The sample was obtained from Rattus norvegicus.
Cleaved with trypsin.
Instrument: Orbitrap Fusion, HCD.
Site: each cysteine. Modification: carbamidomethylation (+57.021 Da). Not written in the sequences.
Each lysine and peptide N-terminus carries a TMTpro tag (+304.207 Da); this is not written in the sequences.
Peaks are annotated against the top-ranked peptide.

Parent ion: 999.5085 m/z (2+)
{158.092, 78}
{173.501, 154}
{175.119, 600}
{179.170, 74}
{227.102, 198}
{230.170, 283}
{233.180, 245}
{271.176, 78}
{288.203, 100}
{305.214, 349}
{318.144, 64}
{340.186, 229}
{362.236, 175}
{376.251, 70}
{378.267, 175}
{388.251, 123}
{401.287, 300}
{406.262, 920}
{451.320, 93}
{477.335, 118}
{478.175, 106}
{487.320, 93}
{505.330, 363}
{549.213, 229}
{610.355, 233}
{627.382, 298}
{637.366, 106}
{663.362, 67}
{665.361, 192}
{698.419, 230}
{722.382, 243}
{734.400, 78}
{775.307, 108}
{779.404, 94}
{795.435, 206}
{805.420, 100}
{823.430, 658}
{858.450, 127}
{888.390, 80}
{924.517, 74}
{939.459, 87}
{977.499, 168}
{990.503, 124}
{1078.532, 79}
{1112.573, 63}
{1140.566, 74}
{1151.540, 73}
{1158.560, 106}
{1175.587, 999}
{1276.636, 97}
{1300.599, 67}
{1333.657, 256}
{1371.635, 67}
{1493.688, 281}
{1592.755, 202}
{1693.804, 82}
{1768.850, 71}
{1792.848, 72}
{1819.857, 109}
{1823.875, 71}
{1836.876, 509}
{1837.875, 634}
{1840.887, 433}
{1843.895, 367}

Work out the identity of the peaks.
{"y1-NH3": 158.092, "y1": 175.119, "internal-PE": 227.102, "y2-NH3": 271.176, "y2": 288.203, "whole tag": 305.214, "internal-PGY": 318.144, "internal-PEI": 340.186, "a1": 378.267, "y3": 401.287, "b1": 406.262, "a2": 477.335, "internal-PGYC": 478.175, "b2-H2O": 487.320, "b2": 505.330, "internal-PGYCA": 549.213, "y5-NH3": 610.355, "y5": 627.382, "a3": 637.366, "b3": 665.361, "y6": 698.419, "b4": 722.382, "a5": 795.435, "b5-H2O": 805.420, "b5": 823.430, "y7": 858.450, "b7": 977.499, "prec-H2O 2+": 990.503, "y9": 1078.532, "a8": 1112.573, "b8": 1140.566, "y10-NH3": 1158.560, "y10": 1175.587, "y11": 1276.636, "b9": 1300.599, "y12": 1333.657, "b10": 1371.635, "y13": 1493.688, "y14": 1592.755}

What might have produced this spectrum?
#1 TVCGTPGYCAPEILR - 99%

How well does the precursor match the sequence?
With a calculated m/z of 999.5090, the error comes to -0.5 ppm.

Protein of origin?
Calcium/calmodulin-dependent protein kinase type IV (Camk4, P13234), residues 196 to 210.

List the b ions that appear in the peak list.
b1, b2, b3, b4, b5, b7, b8, b9 and b10.